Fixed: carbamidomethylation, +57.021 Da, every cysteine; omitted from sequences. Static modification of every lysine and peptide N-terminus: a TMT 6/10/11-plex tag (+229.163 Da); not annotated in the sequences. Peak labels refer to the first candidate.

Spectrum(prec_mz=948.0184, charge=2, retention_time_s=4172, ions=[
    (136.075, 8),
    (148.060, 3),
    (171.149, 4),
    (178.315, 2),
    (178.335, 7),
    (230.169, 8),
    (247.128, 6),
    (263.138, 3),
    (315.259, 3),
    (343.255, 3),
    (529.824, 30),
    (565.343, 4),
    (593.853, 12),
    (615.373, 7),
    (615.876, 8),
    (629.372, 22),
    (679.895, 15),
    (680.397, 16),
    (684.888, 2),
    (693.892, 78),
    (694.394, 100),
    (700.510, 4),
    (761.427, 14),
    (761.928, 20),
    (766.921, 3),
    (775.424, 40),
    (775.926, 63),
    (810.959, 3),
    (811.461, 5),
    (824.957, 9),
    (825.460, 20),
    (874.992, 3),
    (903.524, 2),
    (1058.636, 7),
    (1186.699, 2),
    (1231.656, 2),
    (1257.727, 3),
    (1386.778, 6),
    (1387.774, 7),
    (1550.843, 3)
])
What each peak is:
148.060,y1 +E
247.128,y2 +V
343.255,b1 +I
700.510,b2 +K
1058.636,b5 +WGD
565.343,b6(2+) +A
1186.699,b7 +G
593.853,b7(2+)
1257.727,b8 +A
629.372,b8(2+)
1386.778,b9 +E
693.892,b9(2+)
775.424,b10(2+) +Y
824.957,b11(2+) +V
684.888,b9-H2O(2+)
315.259,a1
136.075,Y immonium
230.169,tag ion
694.394,b9(2+)+i
775.926,b10(2+)+i
1387.774,b9+i
Matches:
1. IKWGDAGAEYVVE (very strong, 99%)
PTMs: only the fixed ones
Explained intensity: 70%
Bond coverage: 10 of 12
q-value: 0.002
From protein: Glyceraldehyde-3-phosphate dehydrogenase (GAPDH, P04406)
Measured neutral mass: 1894.022 Da
Termini: one end was not made by the enzyme
Residues whose order the peaks leave open: W3-D5

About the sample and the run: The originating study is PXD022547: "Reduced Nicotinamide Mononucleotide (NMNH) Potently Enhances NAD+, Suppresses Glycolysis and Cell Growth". Species: Homo sapiens. The sample: material: cultured cells. Digestion protease: trypsin. Instrument used: Orbitrap Fusion Lumos. Fragmentation used: HCD.